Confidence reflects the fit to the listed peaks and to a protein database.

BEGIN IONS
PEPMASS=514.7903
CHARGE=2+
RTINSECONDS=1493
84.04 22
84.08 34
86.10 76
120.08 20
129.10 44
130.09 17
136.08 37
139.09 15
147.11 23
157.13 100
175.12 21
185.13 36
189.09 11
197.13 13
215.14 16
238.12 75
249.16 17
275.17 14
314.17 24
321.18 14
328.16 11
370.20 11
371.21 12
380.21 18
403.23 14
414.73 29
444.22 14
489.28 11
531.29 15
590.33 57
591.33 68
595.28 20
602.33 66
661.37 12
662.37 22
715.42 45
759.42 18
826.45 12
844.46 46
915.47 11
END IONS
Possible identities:
- ALEIAQQAGK | 0.99
Modified residues: none | Chemical formula: C44H77N13O15 | Precursor mass error: -0.2 ppm | Bond coverage: 7 of 9 | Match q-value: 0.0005 | Protein's organism: Pisum sativum | Neutral mass: 1027.566 Da | Residues the ladder does not order: A1-L2, A8-G9
Matched peaks:
147.11 y1
275.17 y3
403.23 y4
531.29 y5
602.33 y6
715.42 y7
844.46 y8
185.13 b2
314.17 b3
129.10 y1-H2O
130.09 y1-NH3
826.45 y8-H2O
157.13 a2
328.16 int(AQQ)
84.04 E-H2O immonium
84.08 K-NH3 immonium
86.10 L/I immonium

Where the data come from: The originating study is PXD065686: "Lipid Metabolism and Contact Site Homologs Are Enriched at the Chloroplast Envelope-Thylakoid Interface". Sample source (organism): Lathyrus oleraceus. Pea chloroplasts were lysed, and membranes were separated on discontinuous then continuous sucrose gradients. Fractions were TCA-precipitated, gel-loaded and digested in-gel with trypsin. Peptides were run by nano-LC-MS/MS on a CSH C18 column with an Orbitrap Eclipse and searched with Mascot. Conditions of this sample: material: chloroplast membrane fraction; extract: sucrose gradient membrane fraction, in-gel tryptic digest. The peptides come from proteins digested with trypsin. Spectrometer: Orbitrap Eclipse.